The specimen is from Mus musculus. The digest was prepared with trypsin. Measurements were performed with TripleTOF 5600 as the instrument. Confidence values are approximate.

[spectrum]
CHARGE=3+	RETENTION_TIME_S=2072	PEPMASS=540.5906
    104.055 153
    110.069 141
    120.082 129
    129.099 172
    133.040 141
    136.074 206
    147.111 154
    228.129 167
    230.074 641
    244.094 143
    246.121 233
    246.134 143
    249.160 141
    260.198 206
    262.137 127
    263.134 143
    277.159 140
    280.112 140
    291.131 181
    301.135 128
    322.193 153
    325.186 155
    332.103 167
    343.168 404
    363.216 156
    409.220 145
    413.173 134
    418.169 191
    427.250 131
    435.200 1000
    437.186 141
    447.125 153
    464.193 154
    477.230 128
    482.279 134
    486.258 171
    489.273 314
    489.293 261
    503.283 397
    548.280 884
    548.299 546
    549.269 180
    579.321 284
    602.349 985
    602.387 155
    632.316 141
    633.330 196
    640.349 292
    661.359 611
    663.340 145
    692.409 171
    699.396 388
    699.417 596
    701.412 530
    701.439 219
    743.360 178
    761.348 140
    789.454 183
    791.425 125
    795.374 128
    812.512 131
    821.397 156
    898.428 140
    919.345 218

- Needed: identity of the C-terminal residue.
  Lysine (K)

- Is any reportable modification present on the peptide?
  Nope.

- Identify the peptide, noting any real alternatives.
  DNISDENMVVNELK (very strong)

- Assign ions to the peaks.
  147.111 y1
260.198 y2
503.283 y4
602.349 y5
701.412 y6
230.074 b2
343.168 b3
919.345 b8
486.258 y4-NH3
413.173 b4-NH3
104.055 Imm-M

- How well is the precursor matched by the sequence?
  The calculated m/z comes out at 540.5909, for an error of -0.5 ppm.

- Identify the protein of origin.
  Acetyl-coenzyme A synthetase 2-like, mitochondrial (Acss1, Q99NB1), residues 593 to 606.

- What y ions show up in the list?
  y1, y2, y4, y5 and y6.

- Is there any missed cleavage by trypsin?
  No, none.